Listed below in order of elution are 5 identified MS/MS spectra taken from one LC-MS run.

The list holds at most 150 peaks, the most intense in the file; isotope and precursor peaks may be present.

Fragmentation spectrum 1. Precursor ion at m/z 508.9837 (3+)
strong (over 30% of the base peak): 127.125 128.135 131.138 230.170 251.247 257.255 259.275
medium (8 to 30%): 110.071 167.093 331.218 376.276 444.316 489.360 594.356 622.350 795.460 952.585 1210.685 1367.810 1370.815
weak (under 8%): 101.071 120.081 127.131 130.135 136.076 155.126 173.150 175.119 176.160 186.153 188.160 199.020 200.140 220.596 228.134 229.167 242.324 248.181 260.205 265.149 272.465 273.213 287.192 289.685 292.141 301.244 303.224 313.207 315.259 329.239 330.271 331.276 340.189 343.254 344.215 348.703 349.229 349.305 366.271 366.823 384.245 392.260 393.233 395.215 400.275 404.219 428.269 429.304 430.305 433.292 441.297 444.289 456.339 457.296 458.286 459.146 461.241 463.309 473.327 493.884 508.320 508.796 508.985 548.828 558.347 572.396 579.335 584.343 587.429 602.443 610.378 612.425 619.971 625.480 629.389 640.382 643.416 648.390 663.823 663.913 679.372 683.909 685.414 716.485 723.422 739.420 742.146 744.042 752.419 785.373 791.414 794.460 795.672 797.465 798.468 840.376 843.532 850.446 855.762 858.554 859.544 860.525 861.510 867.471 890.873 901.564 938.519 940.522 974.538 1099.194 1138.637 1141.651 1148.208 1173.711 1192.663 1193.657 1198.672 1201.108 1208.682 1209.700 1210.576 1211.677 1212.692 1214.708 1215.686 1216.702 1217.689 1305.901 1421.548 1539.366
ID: (tmt)-K(tmt)AQEFSK(tmt)
Probability: 0.90
Theoretical neutral mass: 1523.9280 Da | Error: +0.8 ppm | Protein match: Serrate RNA effector molecule homolog (MGAL_10B021945, A0A8B6DIC8) | Protein positions: 312-318
Fragment ions:
imm Q	101.071
imm F	120.081
reporter ion	127.125
reporter ion	127.131
reporter ion	128.135
reporter ion	130.135
reporter ion	131.138
tag ion	230.170
y1	376.276
b4^2	458.286
y2	463.309
p^3	508.985
b1	587.429
y3	610.378
y4	739.420
y5-17	850.446
y5	867.471
y6	938.519

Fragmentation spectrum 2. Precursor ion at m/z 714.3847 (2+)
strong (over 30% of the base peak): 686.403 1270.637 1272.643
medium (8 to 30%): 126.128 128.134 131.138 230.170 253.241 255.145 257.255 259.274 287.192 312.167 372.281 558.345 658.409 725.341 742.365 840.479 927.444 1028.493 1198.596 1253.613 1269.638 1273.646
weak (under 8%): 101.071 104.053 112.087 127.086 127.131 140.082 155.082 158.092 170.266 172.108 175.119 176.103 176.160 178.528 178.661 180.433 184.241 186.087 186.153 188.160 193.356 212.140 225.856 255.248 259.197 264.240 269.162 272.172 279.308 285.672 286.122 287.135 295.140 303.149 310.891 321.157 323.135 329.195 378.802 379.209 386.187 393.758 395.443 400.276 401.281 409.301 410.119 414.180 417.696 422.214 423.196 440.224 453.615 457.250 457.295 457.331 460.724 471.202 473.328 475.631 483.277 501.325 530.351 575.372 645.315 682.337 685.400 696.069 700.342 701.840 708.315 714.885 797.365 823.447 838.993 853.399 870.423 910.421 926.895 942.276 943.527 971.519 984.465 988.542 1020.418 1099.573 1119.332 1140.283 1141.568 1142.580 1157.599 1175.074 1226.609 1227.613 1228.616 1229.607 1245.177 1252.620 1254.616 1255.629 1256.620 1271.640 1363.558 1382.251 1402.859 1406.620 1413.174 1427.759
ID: (tmt)-GLTGQPGMQGPR
Probability: 0.99
Theoretical neutral mass: 1426.7554 Da | Error: -0.4 ppm | Protein match: Uncharacterized protein (MGAL_10B003274, A0A8B6EZW5) | Protein positions: 108-119
Fragment ions:
imm Q	101.071
imm M	104.053
imm R-17	112.087
reporter ion	126.128
reporter ion	127.131
reporter ion	128.134
reporter ion	131.138
y1-17	158.092
y1	175.119
tag ion	230.170
y2-17	255.145
a1	259.197
y2	272.172
internal-PGM	286.122
internal-TGQ	287.135
b1	287.192
y3-17	312.167
y3	329.195
a2	372.281
b2	400.276
b2+i	401.281
internal-QPGM	414.180
y4-17	440.224
y4	457.250
internal-PGMQG	471.202
a3	473.328
b3	501.325
a4	530.351
b4	558.345
y6	645.315
a5	658.409
b5	686.403
y7-17	725.341
y7	742.365
b7-17	823.447
b7	840.479
y8-17	853.399
y8	870.423
y9-17	910.421
y9	927.444
a8	943.527
b8	971.519
y10	1028.493
b9	1099.573
y11	1141.568
y11+i	1142.580
p	1427.759

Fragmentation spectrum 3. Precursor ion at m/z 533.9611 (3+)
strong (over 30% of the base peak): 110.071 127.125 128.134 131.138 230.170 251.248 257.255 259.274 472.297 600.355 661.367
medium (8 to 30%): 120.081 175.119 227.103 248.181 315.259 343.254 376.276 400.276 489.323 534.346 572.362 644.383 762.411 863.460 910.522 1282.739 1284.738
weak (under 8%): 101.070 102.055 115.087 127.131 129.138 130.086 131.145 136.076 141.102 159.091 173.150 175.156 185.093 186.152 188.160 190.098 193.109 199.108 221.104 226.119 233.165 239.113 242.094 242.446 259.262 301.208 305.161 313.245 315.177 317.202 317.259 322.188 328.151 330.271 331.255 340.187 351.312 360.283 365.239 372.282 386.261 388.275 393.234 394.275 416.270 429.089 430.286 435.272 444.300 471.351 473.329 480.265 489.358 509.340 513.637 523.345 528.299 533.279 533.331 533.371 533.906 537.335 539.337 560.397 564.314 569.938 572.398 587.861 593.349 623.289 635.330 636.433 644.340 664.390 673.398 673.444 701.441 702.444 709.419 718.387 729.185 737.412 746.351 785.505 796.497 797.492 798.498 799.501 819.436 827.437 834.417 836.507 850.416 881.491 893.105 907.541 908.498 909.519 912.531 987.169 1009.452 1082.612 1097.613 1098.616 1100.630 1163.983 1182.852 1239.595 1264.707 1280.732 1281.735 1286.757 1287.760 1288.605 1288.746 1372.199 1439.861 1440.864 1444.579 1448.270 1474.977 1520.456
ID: (tmt)-LEQHTTPEIFR
Probability: 0.99
Theoretical neutral mass: 1598.8619 Da | Error: -0.3 ppm | Protein match: RNA helicase (MGAL_10B012786, A0A8B6BKC1) | Protein positions: 515-525
Fragment ions:
imm Q	101.070
imm E	102.055
imm H	110.071
imm F	120.081
reporter ion	127.125
reporter ion	127.131
reporter ion	128.134
reporter ion	129.138
reporter ion	131.138
reporter ion	131.145
y1	175.119
tag ion	230.170
y2-17	305.161
a1	315.259
y2	322.188
internal-TPE	328.151
internal-PEI	340.187
b1	343.254
y3	435.272
a2	444.300
b2	472.297
y4	564.314
a3	572.362
b3	600.355
y5-17	644.340
y5	661.367
a4	709.419
b4	737.412
y6	762.411
y7	863.460

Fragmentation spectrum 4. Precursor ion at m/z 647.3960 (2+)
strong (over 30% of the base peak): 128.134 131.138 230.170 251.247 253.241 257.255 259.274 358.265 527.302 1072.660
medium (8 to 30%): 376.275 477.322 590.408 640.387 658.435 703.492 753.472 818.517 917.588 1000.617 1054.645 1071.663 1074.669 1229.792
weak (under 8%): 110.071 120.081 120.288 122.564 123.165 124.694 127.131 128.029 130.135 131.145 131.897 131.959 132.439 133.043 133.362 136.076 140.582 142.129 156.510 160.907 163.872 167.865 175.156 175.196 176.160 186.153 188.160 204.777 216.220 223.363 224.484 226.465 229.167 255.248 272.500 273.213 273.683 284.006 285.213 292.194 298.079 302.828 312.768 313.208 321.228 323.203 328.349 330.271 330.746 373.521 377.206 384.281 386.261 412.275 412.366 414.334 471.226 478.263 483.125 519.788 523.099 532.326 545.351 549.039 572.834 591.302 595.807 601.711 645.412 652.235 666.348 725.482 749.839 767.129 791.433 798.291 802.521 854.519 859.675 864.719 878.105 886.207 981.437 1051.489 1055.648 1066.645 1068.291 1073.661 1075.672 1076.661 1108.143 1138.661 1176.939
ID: (tmt)-M(ox)VDIITK(tmt)
Probability: 0.90
Theoretical neutral mass: 1292.7780 Da | Error: -0.4 ppm | Protein match: Small ribosomal subunit protein eS1 (MGAL_10B057105, A0A8B6CX88) | Protein positions: 151-157
Fragment ions:
reporter ion	127.131
reporter ion	128.134
reporter ion	130.135
reporter ion	131.138
reporter ion	131.145
tag ion	230.170
y1-18	358.265
y1	376.275
b1	377.206
b2-64	412.275
y2	477.322
b3-64	527.302
y3	590.408
b3	591.302
b4-64	640.387
y4	703.492
b5-64	753.472
y5	818.517
b6-64	854.519
y6	917.588

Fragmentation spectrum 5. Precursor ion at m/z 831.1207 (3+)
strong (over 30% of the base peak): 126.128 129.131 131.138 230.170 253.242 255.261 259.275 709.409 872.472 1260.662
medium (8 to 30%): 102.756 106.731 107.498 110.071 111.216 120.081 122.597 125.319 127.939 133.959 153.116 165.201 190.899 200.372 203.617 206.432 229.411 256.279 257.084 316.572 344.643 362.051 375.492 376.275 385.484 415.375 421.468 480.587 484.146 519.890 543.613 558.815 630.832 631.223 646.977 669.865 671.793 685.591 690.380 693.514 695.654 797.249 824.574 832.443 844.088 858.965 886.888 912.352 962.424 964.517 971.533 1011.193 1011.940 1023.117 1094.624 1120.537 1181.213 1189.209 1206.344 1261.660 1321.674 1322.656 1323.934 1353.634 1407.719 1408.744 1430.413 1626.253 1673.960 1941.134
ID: (tmt)-WK(tmt)DADADFIVYGFEK(tmt)
Probability: 0.90
Theoretical neutral mass: 2490.3403 Da | Error: -0.0 ppm | Protein match: Protein SSUH2 homolog (MGAL_10B003891, A0A8B6GUS4) | Protein positions: 488-502
Fragment ions:
imm F	120.081
reporter ion	126.128
reporter ion	129.131
reporter ion	131.138
tag ion	230.170
y1	376.275
b7^2	630.832
y4	709.409
y5	872.472
y6	971.533
b7	1260.662
b7+i	1261.660
b8	1407.719

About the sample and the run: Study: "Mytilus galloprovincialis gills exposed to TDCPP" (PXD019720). The sample under study is from Mytilus galloprovincialis. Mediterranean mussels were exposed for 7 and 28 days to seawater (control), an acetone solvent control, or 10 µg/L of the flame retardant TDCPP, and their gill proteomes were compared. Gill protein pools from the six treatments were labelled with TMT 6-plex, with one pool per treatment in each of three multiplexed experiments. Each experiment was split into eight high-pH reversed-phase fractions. enzyme=trypsin. Measured on LTQ Orbitrap Elite.